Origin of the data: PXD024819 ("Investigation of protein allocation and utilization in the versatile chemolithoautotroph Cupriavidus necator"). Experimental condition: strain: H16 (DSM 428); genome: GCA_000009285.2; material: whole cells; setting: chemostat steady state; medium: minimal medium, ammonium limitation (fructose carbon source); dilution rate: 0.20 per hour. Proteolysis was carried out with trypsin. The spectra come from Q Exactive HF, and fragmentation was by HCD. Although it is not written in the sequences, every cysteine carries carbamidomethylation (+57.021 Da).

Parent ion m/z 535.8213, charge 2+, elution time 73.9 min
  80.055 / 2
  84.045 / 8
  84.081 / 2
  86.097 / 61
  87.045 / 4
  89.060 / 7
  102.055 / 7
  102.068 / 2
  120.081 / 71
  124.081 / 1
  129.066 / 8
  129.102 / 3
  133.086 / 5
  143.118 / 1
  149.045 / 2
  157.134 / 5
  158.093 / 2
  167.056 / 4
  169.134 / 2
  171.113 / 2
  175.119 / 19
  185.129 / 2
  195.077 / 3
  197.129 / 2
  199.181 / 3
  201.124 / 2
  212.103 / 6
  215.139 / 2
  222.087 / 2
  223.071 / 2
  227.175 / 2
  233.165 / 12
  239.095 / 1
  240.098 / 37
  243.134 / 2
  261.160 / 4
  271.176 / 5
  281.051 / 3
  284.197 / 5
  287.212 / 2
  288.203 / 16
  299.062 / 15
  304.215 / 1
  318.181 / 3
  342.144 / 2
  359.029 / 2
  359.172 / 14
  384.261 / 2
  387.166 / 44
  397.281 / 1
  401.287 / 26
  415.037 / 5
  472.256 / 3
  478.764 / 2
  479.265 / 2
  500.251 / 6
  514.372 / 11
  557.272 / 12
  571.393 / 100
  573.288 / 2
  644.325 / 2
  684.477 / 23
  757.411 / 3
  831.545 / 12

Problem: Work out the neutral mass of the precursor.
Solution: 1069.628 Da, obtained as 2 × (m/z − 1.00728).

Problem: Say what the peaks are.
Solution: 175.119: y1 +R; 288.203: y2 +L; 401.287: y3 +I; 514.372: y4 +L; 571.393: y5 +G; 684.477: y6 +L; 831.545: y7 +F; 240.098: b2 +[Gln->pyro-Glu]-QQ; 387.166: b3 +F; 500.251: b4 +L; 557.272: b5 +G; 158.093: y1-NH3; 271.176: y2-NH3; 384.261: y3-NH3; 222.087: b2-H2O; 223.071: b2-NH3; 84.045: a1; 212.103: a2; 359.172: a3; 472.256: a4; 143.118: int(LG-CO); 171.113: int(LG); 199.181: int(LI-CO); 227.175: int(LI); 233.165: int(FL-CO); 261.160: int(FL); 284.197: int(LGL); 318.181: int(FLG); 397.281: int(LGLI); 86.097: immonium L/I; 120.081: immonium F

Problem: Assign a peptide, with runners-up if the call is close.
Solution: {"[Gln->pyro-Glu]-QQFLGLILR": "high"}

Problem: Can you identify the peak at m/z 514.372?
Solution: m/z 514.372 = y4; the last 4 residues (LILR), charge 1+.

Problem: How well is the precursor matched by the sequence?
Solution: Calculation gives m/z 535.8215, hence an error of -0.3 ppm.

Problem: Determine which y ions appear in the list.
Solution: y1, y2, y3, y4, y5, y6 and y7.